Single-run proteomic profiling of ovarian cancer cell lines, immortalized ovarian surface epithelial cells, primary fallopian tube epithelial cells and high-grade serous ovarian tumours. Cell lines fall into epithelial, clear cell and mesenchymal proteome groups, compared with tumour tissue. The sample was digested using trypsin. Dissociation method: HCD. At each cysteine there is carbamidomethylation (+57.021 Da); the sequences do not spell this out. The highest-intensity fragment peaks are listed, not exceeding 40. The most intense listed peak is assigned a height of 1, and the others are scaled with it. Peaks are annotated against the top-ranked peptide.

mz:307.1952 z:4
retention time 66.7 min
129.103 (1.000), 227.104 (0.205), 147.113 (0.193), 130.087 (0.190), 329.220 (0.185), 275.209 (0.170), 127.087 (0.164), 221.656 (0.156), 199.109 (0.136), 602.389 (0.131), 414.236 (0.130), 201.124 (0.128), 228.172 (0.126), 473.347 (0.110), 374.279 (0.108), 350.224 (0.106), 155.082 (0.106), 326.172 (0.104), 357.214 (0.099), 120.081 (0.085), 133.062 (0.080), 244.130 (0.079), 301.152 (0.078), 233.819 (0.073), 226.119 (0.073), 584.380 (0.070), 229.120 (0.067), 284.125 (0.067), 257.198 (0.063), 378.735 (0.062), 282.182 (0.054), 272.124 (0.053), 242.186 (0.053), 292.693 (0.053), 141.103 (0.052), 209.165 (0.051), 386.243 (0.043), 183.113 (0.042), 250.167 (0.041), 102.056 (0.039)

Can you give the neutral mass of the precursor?
M = (m/z − 1.00728) × 4 = 1224.752 Da.

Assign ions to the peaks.
y1 +K (147.113), y2 +K (275.209), y3 +V (374.279), y4 +V (473.347), y5 +E (602.389), y6++ +P (350.224), y6+++ (233.819), y7++ +G (378.735), b2 +LK (242.186), b3 +D (357.214), y1-H2O (129.103), y1-NH3 (130.087), y2-H2O (257.198), y5-H2O (584.380), y5-H2O++ (292.693), a3 (329.220), GPE internal (284.125), PEV internal (326.172), KDIG internal (414.236), Imm-E (102.056)

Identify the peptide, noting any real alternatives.
LKDIGPEVVKK
Chance of being right: 99%

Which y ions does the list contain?
y1, y2, y3, y4, y5, y6 and y7.

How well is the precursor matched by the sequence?
m/z (calc) = 307.1933; error = +6.1 ppm.

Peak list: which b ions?
b2 and b3.